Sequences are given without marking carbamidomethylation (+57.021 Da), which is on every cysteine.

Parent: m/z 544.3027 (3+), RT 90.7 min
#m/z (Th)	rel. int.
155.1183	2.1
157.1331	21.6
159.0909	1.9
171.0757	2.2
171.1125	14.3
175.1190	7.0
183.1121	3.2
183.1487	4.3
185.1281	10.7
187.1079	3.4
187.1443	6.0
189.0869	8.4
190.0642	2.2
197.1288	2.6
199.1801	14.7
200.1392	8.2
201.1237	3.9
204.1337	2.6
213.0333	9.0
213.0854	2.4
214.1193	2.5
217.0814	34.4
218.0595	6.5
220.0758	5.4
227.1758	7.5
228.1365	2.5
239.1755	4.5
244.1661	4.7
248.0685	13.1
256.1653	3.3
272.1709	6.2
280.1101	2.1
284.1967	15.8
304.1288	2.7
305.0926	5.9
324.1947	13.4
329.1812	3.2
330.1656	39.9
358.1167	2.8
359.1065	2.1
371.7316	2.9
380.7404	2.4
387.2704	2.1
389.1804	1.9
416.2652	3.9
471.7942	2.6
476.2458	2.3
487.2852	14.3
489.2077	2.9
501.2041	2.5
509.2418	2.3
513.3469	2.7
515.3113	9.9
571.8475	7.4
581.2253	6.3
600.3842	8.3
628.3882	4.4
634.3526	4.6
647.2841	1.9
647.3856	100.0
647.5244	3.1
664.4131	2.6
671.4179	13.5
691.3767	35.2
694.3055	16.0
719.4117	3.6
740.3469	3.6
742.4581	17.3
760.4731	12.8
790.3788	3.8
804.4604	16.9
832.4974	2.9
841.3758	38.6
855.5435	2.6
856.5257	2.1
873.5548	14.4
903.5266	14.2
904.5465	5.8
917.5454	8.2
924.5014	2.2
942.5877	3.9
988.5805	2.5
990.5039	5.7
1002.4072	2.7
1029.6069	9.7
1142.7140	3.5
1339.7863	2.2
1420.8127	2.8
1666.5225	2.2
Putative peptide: CGSALISSLAASLKPR [very high, 99%]
Molecular formula: C69H123N21O22S | Precursor error: -0.6 ppm | Cleavages seen: 13 of 15 | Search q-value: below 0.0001
Ion assignments:
- y1, 175.1190
- a2, 190.0642
- b2, 218.0595
- y2, 272.1709
- b3, 305.0926
- b4-H2O, 358.1167
- y7++, 371.7316
- y9++, 471.7942
- b5, 489.2077
- y4, 513.3469
- y10++, 515.3113
- y11++, 571.8475
- y5, 600.3842
- y12++, 628.3882
- y6, 671.4179
- y7, 742.4581
- y8, 855.5435
- y9, 942.5877
- y10, 1029.6069

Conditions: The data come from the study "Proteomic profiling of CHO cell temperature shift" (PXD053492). The sample comes from Cricetulus griseus. Cells were lysed in RIPA buffer with sonication, then digested with trypsin by semi-automated SP3. Peptides were separated by nano C18 reversed-phase LC with a 150 min gradient and analysed by Orbitrap DDA (top 20 HCD) in positive mode. Sample details: strain: CHO-K1 (monoclonal antibody producing); material: cells; medium: SFM-II; treatment: 37 °C (no shift). Proteins were cut into peptides with trypsin. MS instrument: Orbitrap Eclipse | fragmentation: HCD.